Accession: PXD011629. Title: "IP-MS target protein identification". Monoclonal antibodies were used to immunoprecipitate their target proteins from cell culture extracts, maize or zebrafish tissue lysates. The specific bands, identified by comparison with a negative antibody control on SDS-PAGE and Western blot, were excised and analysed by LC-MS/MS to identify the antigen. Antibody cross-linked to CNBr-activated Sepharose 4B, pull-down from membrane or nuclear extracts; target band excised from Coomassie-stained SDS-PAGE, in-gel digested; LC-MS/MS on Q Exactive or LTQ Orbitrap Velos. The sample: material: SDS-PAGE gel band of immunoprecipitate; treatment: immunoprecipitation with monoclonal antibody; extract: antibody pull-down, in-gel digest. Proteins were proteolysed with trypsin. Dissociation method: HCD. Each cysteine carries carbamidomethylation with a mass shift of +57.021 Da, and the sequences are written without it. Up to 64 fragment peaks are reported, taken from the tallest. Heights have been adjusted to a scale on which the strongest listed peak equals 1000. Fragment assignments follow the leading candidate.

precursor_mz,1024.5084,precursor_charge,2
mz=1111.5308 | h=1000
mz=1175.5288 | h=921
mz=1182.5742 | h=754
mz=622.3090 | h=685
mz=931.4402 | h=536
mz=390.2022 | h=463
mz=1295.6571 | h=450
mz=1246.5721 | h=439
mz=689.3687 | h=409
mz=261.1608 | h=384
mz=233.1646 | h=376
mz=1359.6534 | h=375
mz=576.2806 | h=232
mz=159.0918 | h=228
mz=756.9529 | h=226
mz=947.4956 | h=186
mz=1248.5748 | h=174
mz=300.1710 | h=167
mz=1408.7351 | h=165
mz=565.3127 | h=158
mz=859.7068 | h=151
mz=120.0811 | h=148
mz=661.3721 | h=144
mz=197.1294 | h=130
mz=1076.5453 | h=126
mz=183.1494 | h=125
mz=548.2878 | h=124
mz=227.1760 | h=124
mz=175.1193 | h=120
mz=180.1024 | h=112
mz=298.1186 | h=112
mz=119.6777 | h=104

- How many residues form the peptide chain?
  16 residues.

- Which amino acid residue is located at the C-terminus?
  Arginine, written R.

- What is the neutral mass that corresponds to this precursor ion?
  In daltons, 2047.002, from (m/z − 1.00728) × 2.

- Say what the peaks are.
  {"y1": 175.1193, "y4": 622.3090, "y7": 931.4402, "y9": 1175.5288, "y10": 1246.5721, "y11": 1359.6534, "b2": 261.1608, "b3": 390.2022, "b4": 576.2806, "b5": 689.3687, "y9-CH4SO": 1111.5308, "y10-CH4SO": 1182.5742, "y11-CH4SO": 1295.6571, "y12-CH4SO": 1408.7351, "a2": 233.1646, "a4": 548.2878, "a5": 661.3721, "internal LI": 227.1760, "internal WL": 300.1710, "F immonium": 120.0811, "W immonium": 159.0918}

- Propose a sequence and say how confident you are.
    LFEWLIAPM[+15.9949]PPDHFYR (prob. 0.99)

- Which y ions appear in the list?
  y1, y4, y7, y9, y10 and y11.